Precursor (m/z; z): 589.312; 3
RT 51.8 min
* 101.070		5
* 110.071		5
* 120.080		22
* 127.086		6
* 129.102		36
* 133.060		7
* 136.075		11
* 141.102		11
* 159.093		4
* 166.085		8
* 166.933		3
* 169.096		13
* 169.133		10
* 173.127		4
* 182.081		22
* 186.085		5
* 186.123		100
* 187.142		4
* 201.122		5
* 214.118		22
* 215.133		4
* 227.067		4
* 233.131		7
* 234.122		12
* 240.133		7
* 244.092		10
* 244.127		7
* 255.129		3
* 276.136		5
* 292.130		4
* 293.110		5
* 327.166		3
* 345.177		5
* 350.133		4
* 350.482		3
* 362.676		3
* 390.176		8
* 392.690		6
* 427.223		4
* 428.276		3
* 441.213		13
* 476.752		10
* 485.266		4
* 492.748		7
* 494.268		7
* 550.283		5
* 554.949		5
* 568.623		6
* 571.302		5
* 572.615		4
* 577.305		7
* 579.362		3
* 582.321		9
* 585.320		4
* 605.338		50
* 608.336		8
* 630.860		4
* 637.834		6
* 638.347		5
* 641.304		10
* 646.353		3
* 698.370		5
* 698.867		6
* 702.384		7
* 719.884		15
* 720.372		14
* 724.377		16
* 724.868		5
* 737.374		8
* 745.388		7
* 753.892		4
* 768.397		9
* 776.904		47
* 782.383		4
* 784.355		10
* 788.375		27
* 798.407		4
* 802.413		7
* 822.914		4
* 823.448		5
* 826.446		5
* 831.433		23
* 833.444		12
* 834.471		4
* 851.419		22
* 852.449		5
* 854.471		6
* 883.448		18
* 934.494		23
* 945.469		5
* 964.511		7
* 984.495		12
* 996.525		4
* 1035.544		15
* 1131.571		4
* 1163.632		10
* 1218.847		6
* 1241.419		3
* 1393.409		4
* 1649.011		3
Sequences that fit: {"NVNFQKAINEKLGQY": "confident"}
Molecular formula: C79H124N22O24
Theoretical neutral mass: 1764.9159 Da
Explained intensity: 40%
Precursor neutral mass: 1764.914 Da
Residues the ladder does not order: K11-Q14
Annotation: 186.123: a2 | 776.904: y13++ | 120.080: F immonium | 851.419: y7 | 214.118: b2 | 182.081: y1 | 1035.544: y9 | 719.884: y12++ | 720.372: b13-NH3++ | 136.075: Y immonium | 1163.632: y10 | 768.397: y13-NH3++ | 582.321: y10++ | 737.374: y6 | 390.176: internal NFQ | 608.336: y5 | 802.413: b7 | 964.511: y8 | 637.834: y11-NH3++ | 101.070: Q immonium | 826.446: y14++ | 293.110: y2-NH3 | 485.266: internal INEK | 292.130: y2-H2O | 350.133: y3-NH3 | 646.353: y11++

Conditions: Species of origin: Homo sapiens. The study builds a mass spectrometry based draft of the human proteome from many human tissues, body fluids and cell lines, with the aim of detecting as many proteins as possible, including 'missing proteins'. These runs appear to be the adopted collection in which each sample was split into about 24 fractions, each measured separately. Fragmentation by HCD.